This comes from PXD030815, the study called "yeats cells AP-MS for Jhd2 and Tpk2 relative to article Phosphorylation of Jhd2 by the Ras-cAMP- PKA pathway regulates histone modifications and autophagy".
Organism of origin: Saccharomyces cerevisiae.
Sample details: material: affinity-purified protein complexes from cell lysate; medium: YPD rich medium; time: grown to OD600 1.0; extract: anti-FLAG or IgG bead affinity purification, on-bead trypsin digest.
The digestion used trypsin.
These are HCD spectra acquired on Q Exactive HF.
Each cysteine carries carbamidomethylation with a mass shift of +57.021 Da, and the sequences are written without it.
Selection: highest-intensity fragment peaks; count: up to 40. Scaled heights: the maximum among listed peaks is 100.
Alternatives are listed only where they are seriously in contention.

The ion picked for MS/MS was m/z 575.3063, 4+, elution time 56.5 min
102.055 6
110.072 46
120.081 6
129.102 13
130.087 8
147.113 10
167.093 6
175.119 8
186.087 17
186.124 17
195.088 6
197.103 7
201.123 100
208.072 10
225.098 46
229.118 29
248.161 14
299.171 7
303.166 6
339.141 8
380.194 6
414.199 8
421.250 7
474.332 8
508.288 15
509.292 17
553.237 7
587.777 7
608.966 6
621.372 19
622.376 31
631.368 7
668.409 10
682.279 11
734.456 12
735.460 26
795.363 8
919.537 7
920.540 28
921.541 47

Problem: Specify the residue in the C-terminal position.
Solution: K (lysine).

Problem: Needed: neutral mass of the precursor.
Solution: 2297.196 Da, where the mass equals 4 times (m/z − 1.00728).

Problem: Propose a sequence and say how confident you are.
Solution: {"SHNVDELLEHIETIGHLITK": "99%"}

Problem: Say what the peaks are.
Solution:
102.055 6 imm(E)
110.072 46 imm(H)
120.081 6 unassigned
129.102 13 y1-H2O
130.087 8 y1-NH3
147.113 10 y1
167.093 6 unassigned
175.119 8 unassigned
186.087 17 unassigned
186.124 17 unassigned
195.088 6 unassigned
197.103 7 a2
201.123 100 unassigned
208.072 10 unassigned
225.098 46 b2
229.118 29 unassigned
248.161 14 y2
299.171 7 unassigned
303.166 6 unassigned
339.141 8 b3
380.194 6 internal-LEH
414.199 8 unassigned
421.250 7 y11(3+)
474.332 8 y4
508.288 15 unassigned
509.292 17 unassigned
553.237 7 b5
587.777 7 b10(2+)
608.966 6 b16(3+)
621.372 19 unassigned
622.376 31 unassigned
631.368 7 y11(2+)
668.409 10 y6
682.279 11 b6
734.456 12 unassigned
735.460 26 unassigned
795.363 8 b7
919.537 7 unassigned
920.540 28 unassigned
921.541 47 unassigned

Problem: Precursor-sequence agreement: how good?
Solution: From the calculated m/z, 575.3077, an error of -2.4 ppm follows.

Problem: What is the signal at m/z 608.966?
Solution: m/z 608.966 is due to b16(3+), that is, the first 16 residues (SHNVDELLEHIETIGH), charge 3+.

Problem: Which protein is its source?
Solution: 26S proteasome regulatory subunit RPN5 (RPN5, Q12250), residues 416 to 435.

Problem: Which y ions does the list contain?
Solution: y1, y2, y4, y6 and y11.